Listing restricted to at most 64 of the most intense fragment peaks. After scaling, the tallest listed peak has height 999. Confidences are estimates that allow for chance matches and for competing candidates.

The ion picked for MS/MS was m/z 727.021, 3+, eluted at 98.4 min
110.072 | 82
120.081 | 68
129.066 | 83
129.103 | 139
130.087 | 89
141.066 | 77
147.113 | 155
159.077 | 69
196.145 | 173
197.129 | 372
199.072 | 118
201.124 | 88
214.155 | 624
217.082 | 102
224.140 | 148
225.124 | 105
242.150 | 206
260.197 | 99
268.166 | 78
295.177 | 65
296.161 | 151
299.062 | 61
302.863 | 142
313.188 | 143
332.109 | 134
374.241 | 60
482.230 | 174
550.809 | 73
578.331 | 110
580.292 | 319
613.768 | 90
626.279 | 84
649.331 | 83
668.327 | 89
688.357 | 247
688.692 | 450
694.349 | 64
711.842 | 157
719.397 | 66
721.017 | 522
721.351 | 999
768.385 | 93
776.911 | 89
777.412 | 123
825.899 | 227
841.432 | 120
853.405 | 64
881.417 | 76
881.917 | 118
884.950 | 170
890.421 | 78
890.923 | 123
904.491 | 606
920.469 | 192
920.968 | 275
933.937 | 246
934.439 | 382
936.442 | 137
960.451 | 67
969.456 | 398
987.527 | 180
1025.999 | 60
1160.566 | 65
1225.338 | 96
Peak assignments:
- precursor-NH3 3+, 721.351
- a2, 214.155
- y8, 904.491
- precursor-H2O 3+, 721.017
- y17 2+, 969.456
- y16 2+ isotope, 934.439
- y17-H3PO4 2+ isotope, 920.968
- y16 2+, 933.937
- y14 2+, 825.899
- b2, 242.150
- y17-H3PO4 2+, 920.469
- y9-H3PO4, 987.527
- b9-H2O 2+, 482.230
- y16-H3PO4 2+, 884.950
- y12 2+, 711.842
- y1, 147.113
- b3-NH3, 296.161
- b2-H2O, 224.140
- b3, 313.188
- y1-H2O, 129.103
- internal-SED, 332.109
- y15 2+ isotope, 890.923
- y14-H3PO4 2+ isotope, 777.412
- y15-H3PO4 2+, 841.432
- y15-H2O 2+ isotope, 881.917
- internal-SE-H2O, 199.072
- y5, 578.331
- b2-NH3, 225.124
- internal-SE, 217.082
- y2, 260.197
- y13 2+, 768.385
- y1-NH3, 130.087
- y14-H3PO4 2+, 776.911
- y11 2+, 668.327
- internal-IS, 201.124
- b6-H2O, 626.279
- imm. H, 110.072
- y15 2+, 890.421
- internal-AS-H2O, 141.066
- y15-H2O 2+, 881.417
- y10-H3PO4 2+, 550.809
- internal-AS, 159.077
- imm. F, 120.081
- y17-H2O 2+, 960.451
- y13-H3PO4 2+, 719.397
- b3-H2O, 295.177
- y18 2+, 1025.999
- y3, 374.241
Interpretation: QLASEDISHIT[+79.9663]PTQGFNIK 0.95
PTMs: phosphorylation on T11
Explained intensity: 77%
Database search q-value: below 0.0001
Protein match: ADP-ribosylation factor-like protein 3 (ARL3, P36405)
Taxon: Homo sapiens

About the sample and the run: The origin of the sample is Homo sapiens. Sample details: material: brain tissue, entorhinal cortex; clinical group: Alzheimer's disease (Braak stage III-IV); extract: Fe(III)-IMAC phosphopeptide enrichment. Enzyme used for proteolysis: trypsin. For these measurements the instrument was Q Exactive HF and fragmentation was done by HCD.